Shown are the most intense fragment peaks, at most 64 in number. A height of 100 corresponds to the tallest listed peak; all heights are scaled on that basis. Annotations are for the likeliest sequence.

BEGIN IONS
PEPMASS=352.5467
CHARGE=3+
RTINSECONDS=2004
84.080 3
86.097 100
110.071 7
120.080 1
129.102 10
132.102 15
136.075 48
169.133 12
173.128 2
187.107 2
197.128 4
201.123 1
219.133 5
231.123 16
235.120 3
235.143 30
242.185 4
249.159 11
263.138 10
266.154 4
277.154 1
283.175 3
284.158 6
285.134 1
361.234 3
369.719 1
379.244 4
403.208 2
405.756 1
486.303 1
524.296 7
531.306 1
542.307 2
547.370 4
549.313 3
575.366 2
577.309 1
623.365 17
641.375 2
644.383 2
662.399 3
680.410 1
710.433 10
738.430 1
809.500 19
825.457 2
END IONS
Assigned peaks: 86.097 immonium L/I, 136.075 immonium Y, 235.143 a2, 623.365 b5-H2O, 132.102 y1, 169.133 PV-CO internal, 249.159 YI-CO internal, 710.433 a6, 263.138 b2, 110.071 immonium H, 284.158 PVS internal, 219.133 y2, 197.128 PV internal, 242.185 IK internal, 379.244 IKH internal, 235.120 HP internal, 662.399 y6-H2O, 84.080 immonium K-NH3, 641.375 b5, 542.307 YIKH internal, 187.107 VS internal, 486.303 b4-H2O, 369.719 b6²⁺, 738.430 b6, 277.154 YI internal, 680.410 y6, 201.123 y2-H2O
Ranking:
1. VYIKHPVSL - 99%
Modifications: none | Theoretical neutral mass: 1054.6175 Da | Backbone bonds with an ion: 6 of 8 | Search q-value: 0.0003 | Taxon: Homo sapiens

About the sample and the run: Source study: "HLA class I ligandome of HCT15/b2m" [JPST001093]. Taxonomy: Homo sapiens. Enzyme field: none; sample not digested. Source instrument: Q Exactive.